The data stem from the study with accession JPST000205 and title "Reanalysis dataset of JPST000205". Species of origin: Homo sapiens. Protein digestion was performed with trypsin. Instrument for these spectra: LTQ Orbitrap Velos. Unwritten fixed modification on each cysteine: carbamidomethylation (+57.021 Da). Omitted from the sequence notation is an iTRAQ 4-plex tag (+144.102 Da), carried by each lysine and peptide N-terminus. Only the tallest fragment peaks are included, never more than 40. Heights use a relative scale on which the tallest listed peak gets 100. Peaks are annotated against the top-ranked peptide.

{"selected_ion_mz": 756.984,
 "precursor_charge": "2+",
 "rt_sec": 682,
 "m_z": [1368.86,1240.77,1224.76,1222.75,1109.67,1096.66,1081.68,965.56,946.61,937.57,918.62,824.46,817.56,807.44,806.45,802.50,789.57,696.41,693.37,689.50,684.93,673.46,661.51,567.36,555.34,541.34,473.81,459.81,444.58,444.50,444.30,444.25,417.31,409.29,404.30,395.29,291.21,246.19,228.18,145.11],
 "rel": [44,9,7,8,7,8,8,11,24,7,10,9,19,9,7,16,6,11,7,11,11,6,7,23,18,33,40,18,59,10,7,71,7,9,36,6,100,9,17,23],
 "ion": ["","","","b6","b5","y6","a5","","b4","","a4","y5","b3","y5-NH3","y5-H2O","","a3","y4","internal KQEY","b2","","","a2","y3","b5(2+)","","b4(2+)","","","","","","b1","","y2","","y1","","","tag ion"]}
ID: KKQEYLK, very strong, 99%
Formula: C59[13C]12H121N15[15N]4O16
Calculated mass: 1511.9523 Da
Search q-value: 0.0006
Protein: Probable U3 small nucleolar RNA-associated protein 11 (UTP11, Q9Y3A2)
Taxon: Homo sapiens